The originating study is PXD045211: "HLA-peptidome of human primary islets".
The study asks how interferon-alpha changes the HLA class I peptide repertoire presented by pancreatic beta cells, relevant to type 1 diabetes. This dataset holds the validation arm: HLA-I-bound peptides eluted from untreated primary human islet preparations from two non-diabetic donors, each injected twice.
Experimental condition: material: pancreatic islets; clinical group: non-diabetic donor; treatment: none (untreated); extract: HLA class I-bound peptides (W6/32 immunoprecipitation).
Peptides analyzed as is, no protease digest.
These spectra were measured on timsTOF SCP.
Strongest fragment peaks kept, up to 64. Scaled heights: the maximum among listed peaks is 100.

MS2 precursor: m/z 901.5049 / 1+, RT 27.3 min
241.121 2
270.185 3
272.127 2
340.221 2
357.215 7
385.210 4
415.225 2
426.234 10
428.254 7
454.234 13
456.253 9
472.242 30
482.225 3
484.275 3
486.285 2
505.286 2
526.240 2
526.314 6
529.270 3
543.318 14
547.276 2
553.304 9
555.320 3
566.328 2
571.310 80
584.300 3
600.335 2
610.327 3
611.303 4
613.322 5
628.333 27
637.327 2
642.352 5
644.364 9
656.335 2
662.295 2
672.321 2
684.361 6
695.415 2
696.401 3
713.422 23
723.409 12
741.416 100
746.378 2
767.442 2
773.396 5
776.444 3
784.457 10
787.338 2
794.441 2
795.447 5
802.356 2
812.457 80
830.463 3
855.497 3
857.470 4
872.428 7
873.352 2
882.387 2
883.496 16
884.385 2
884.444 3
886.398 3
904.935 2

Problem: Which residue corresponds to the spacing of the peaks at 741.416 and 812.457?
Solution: The spacing of 71.041 matches alanine (A), whose residue mass is 71.037.

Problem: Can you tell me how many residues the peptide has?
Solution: Residues: 9.

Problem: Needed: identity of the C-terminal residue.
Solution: Alanine, i.e. A.

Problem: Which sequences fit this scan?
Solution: KEVDVGLAA [very high]

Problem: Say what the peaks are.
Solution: [(644.364, "y7"), (357.215, "b3"), (472.242, "b4"), (571.310, "b5"), (628.333, "b6"), (741.416, "b7"), (812.457, "b8"), (454.234, "b4-18"), (553.304, "b5-18"), (610.327, "b6-18"), (611.303, "b6-17"), (723.409, "b7-18"), (794.441, "b8-18"), (543.318, "a5"), (600.335, "a6"), (713.422, "a7"), (784.457, "a8"), (883.496, "p-18"), (270.185, "int. VGL"), (272.127, "int. DVG"), (385.210, "int. DVGL")]

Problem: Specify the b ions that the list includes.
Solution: b3, b4, b5, b6, b7 and b8.

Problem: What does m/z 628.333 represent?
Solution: The ion b6 accounts for m/z 628.333: the first 6 residues (KEVDVG), charge 1+.